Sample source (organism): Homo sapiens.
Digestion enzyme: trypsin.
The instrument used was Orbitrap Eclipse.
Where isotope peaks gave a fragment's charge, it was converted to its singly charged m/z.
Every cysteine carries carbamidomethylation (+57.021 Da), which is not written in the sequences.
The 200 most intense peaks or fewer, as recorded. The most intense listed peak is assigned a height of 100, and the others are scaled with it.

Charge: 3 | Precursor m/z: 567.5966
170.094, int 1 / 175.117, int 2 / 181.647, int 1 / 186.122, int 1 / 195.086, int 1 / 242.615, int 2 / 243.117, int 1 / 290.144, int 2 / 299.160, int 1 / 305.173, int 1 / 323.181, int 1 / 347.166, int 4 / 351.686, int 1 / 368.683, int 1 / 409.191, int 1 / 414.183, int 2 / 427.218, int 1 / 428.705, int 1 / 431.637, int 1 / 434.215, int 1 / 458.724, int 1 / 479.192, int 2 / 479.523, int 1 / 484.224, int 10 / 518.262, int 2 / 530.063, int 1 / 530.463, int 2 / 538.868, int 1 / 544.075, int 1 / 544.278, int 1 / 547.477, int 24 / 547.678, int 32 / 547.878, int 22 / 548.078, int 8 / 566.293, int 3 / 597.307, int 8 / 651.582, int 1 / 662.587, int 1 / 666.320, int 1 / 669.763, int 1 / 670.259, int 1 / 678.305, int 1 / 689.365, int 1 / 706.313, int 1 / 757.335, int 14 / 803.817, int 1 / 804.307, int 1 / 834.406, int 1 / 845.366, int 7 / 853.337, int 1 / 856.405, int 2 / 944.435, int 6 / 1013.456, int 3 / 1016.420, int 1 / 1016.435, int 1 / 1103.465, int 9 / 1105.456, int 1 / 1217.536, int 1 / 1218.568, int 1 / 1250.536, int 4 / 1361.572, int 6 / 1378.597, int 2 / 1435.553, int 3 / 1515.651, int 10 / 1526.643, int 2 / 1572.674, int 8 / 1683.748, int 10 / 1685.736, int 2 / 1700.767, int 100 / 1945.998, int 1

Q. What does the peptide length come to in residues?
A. Its length is 14 residues.

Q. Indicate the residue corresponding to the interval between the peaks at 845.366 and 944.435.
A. Observed 99.069, residue mass 99.068, matched to valine (V).

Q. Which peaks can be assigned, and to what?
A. 175.117 (y1), 290.144 (y2), 347.166 (y3), 484.224 (y4), 242.615 (y4^2+), 597.307 (y5), 299.160 (y5^2+), 757.335 (y6), 856.405 (y7), 428.705 (y7^2+), 1016.435 (y8), 1103.465 (y9), 1250.536 (y10), 1378.597 (y11), 1515.651 (y12), 1572.674 (y13), 186.122 (b2), 323.181 (b3), 845.366 (b7), 944.435 (b8), 706.313 (b12^2+), 1526.643 (b13), 1361.572 (y11-NH3), 305.173 (b3-H2O), 434.215 (b4-NH3), 414.183 (b7-H2O^2+), 1700.767 (precursor), 243.117 (y4^2+ isotope)

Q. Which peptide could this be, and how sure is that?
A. KGHQFSCVCLHGDR
Chance of being right: 99%

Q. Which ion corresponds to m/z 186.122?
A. m/z 186.122 is due to b2, that is, the first 2 residues (KG), charge 1+.

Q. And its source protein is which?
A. ATP-dependent RNA helicase DDX1 (DDX1, Q92499), residues 536 to 549.

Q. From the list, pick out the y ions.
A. y1, y2, y3, y4, y5, y6, y7, y8, y9, y10, y11, y12 and y13.

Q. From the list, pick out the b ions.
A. b2, b3, b7, b8, b12 and b13.